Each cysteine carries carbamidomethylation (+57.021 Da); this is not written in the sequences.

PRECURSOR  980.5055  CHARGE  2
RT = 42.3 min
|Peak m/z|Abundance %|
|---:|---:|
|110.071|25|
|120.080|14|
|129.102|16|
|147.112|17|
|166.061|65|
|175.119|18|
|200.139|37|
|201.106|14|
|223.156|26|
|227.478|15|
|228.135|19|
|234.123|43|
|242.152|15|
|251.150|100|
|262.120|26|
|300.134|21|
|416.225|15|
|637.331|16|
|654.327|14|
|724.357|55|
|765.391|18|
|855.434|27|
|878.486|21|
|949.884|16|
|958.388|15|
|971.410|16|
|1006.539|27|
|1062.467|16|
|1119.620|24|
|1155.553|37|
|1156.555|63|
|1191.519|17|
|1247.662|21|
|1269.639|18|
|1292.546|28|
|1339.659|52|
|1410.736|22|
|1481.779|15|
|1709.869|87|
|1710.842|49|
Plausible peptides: {"IHPMAYQLQLQAASNFK": "very strong, 99%"}
Chemical formula: C89H138N24O24S
Theoretical neutral mass: 1959.0037 Da
Matched intensity: 41%
Bond coverage: 10 of 16
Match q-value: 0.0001
Measured neutral mass: 1958.996 Da
Order not fixed by the main ion series: I1-H2, P3-M4, A12-F16
Labelled peaks:
y1	147.112
y6	637.331
y7	765.391
y8	878.486
y9	1006.539
y10	1119.620
y11	1247.662
y12	1410.736
y13	1481.779
y15	1709.869
y15++	855.434
b2	251.150
y1-H2O	129.102
a2	223.156
imm. H	110.071
imm. F	120.080

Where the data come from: Sample from Bos taurus. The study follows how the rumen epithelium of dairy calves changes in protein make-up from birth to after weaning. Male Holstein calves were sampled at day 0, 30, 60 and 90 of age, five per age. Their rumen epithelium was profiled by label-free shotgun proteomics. Experimental condition: strain: Holstein; material: rumen epithelium. The digestion used trypsin. Instrument = Q Exactive HF; fragmentation = HCD.